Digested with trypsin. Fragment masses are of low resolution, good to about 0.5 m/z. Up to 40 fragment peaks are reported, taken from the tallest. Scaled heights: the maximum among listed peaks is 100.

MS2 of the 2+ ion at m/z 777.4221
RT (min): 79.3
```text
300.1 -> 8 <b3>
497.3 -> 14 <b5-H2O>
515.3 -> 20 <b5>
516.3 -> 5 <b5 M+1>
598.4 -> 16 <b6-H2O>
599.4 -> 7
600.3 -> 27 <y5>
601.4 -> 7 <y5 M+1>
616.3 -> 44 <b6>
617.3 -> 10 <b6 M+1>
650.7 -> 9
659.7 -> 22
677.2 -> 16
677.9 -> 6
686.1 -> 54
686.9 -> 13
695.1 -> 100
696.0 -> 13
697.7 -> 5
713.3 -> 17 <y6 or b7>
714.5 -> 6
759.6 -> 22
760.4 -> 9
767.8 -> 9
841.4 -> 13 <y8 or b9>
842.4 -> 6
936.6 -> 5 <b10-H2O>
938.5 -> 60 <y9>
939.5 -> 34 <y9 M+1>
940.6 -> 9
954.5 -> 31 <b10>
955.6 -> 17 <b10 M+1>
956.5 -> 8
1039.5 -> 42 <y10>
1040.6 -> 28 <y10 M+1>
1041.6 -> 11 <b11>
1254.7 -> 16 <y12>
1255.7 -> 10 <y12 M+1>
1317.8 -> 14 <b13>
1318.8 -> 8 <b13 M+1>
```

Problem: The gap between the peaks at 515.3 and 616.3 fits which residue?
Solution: gap=101.0; residue=threonine (T); residue mass=101.0

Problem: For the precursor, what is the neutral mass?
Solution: 1552.830 Da; that is (m/z − 1.00728) times 2.

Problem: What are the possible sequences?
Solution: SIVSQTPGAISYLAF
Conf.: highly likely, 90%
Could also be: none

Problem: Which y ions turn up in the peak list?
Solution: y5, y9, y10 and y12.

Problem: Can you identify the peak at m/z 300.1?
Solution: Ion b3 is the peak at m/z 300.1: the first 3 residues (SIV), charge 1+.

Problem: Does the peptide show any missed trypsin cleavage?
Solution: No.